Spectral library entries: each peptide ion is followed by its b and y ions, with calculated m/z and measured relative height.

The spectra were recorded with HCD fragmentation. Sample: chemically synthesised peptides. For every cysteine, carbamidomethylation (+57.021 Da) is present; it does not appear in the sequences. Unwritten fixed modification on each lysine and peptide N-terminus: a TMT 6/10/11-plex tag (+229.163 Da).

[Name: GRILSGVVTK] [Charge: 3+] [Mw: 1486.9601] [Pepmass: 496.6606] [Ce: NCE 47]
# peak_mz, norm. int. (%), annotation
477.323, 100, y2
376.276, 59, y1
576.392, 42, y3
443.293, 40, b2
407.261, 38, b6++
222.150, 36, b2++
813.514, 22, b6
456.795, 19, b7++
912.583, 12, b7
819.514, 9, y6
287.192, 7, b1
378.750, 7, b5++
506.329, 7, b8++
732.482, 6, y5
756.493, 5, b5
675.460, 4, y4
335.234, 3, b4++
556.377, 3, b3
932.598, 3, y7
278.692, 2, b3++
669.461, 2, b4
END

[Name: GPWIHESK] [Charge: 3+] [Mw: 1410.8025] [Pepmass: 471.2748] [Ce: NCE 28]
# peak_mz, norm. int. (%), annotation
592.350, 100, y3
365.208, 95, y4++
683.408, 89, b4
463.308, 85, y2
410.737, 53, b5++
570.324, 52, b3
475.258, 44, b6++
729.409, 25, y4
376.276, 15, y1
518.774, 7, b7++
421.750, 6, y5++
287.192, 4, b1
384.244, 2, b2
563.316, 1, y7++
820.467, 1, b5
END

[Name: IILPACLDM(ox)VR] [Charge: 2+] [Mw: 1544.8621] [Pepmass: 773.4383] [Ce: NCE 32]
# peak_mz, norm. int. (%), annotation
569.422, 100, b3
343.254, 98, b1
456.338, 89, b2
977.454, 31, y8
421.223, 28, y3
175.119, 23, y1
1125.654, 16, b8
1203.622, 14, y10
737.512, 12, b5
1090.538, 11, y9
897.543, 6, b6
274.187, 5, y2
489.231, 3, y8++
1010.627, 3, b7
809.364, 2, y6
880.402, 2, y7
1272.689, 2, b9
536.250, 1, y4
666.475, 1, b4
1371.758, 1, b10
END

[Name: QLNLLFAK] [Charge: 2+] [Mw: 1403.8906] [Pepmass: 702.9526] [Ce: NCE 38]
# peak_mz, norm. int. (%), annotation
376.276, 100, y1
447.313, 75, y2
707.465, 72, y4
358.229, 50, b1
594.381, 37, y3
811.524, 34, b5
698.440, 33, b4
471.313, 30, b2
820.549, 28, y5
934.592, 18, y6
958.592, 15, b6
1047.676, 14, y7
END

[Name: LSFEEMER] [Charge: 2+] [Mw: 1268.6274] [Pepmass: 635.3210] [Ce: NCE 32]
# peak_mz, norm. int. (%), annotation
175.119, 100, y1
835.440, 100, b5
927.388, 67, y7
1095.523, 54, b7
706.397, 53, b4
435.202, 46, y3
966.480, 38, b6
343.254, 35, b1
564.245, 32, y4
430.286, 22, b2
577.355, 18, b3
840.356, 13, y6
693.287, 9, y5
304.162, 8, y2
END

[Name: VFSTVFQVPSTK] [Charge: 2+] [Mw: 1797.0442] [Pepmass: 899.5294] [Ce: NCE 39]
# peak_mz, norm. int. (%), annotation
661.408, 100, y4
329.239, 37, b1
664.387, 26, b4
763.455, 24, b5
1038.582, 22, b7
476.307, 18, b2
376.276, 17, y1
910.524, 16, b6
760.477, 15, y5
563.339, 14, b3
477.323, 12, y2
1137.651, 10, b8
1035.604, 9, y7
564.355, 7, y3
888.535, 5, y6
1134.672, 2, y8
1322.752, 2, y10
1469.820, 2, y11
1235.720, 1, y9
END

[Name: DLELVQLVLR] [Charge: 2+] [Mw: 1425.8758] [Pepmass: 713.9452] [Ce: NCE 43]
# peak_mz, norm. int. (%), annotation
175.119, 100, y1
700.408, 80, b4
345.197, 77, b1
587.324, 66, b3
799.476, 44, b5
927.535, 39, b6
1082.693, 26, y9
458.281, 18, b2
840.567, 16, y7
288.203, 15, y2
387.271, 10, y3
1040.619, 10, b7
727.482, 9, y6
969.609, 9, y8
500.355, 8, y4
628.414, 8, y5
1139.687, 2, b8
END

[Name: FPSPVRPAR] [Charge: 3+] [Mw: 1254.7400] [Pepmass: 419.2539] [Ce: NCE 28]
# peak_mz, norm. int. (%), annotation
440.262, 100, y8++
561.323, 80, b3
377.239, 74, b1
343.209, 61, y3
175.119, 30, y1
541.321, 30, b8++
457.276, 27, b6++
348.219, 10, y6++
172.108, 8, y3++
250.159, 4, y4++
299.693, 4, y5++
598.378, 4, y5
757.445, 4, b5
879.516, 4, y8
END

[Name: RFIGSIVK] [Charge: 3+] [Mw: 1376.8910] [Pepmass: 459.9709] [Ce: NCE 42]
# peak_mz, norm. int. (%), annotation
376.276, 100, y1
475.344, 89, y2
395.742, 32, b5++
193.639, 26, b1++
790.477, 20, b5
732.482, 14, y5
386.271, 13, b1
452.284, 12, b6++
588.428, 9, y3
903.561, 9, b6
352.226, 8, b4++
675.460, 7, y4
703.445, 6, b4
267.173, 5, b2++
533.340, 5, b2
338.234, 4, y4++
501.819, 4, b7++
646.424, 3, b3
992.634, 3, y7
323.716, 2, b3++
366.744, 2, y5++
423.287, 2, y6++
1002.630, 2, b7
END

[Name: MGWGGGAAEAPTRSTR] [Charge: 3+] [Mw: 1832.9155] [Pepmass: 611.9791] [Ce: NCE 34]
# peak_mz, norm. int. (%), annotation
394.722, 100, y7++
175.119, 20, y1
737.363, 20, y15++
775.376, 20, b6
846.413, 20, b7
1046.493, 20, b9
615.813, 10, y13++
917.450, 10, b8
END

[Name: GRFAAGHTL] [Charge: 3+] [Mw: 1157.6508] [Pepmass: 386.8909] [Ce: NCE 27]
# peak_mz, norm. int. (%), annotation
463.762, 100, b7++
395.232, 46, b6++
233.150, 21, y2
514.285, 7, b8++
132.102, 6, y1
789.457, 6, b6
222.150, 4, b2++
366.721, 2, b5++
498.267, 1, y5
END

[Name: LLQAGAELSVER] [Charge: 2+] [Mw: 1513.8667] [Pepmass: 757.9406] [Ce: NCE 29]
# peak_mz, norm. int. (%), annotation
343.254, 100, b1
1172.627, 80, y11
175.119, 75, y1
456.338, 73, b2
1059.543, 59, y10
584.397, 57, b3
912.535, 56, b7
603.346, 54, y5
860.447, 47, y8
931.484, 46, y9
1340.762, 44, b11
655.434, 33, b4
783.493, 21, b6
1025.619, 18, b8
712.456, 17, b5
1112.651, 15, b9
490.262, 9, y4
304.162, 5, y2
732.389, 5, y6
803.426, 5, y7
403.230, 3, y3
1211.720, 3, b10
END

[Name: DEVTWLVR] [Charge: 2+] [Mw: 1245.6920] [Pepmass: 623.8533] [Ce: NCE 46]
# peak_mz, norm. int. (%), annotation
674.356, 100, b4
474.240, 79, b2
175.119, 76, y1
573.308, 69, b3
345.197, 41, b1
902.509, 28, y7
860.435, 16, b5
773.467, 13, y6
274.187, 11, y2
387.271, 4, y3
973.519, 4, b6
END

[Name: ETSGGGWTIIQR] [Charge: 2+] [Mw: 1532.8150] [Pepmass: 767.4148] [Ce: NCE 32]
# peak_mz, norm. int. (%), annotation
1175.617, 100, y11
175.119, 90, y1
359.213, 60, b1
1005.484, 50, b8
1118.568, 40, b9
1359.711, 40, b11
460.260, 30, b2
904.436, 30, b7
1074.569, 30, y10
718.357, 20, b6
1231.652, 20, b10
303.178, 10, y2
930.516, 10, y8
END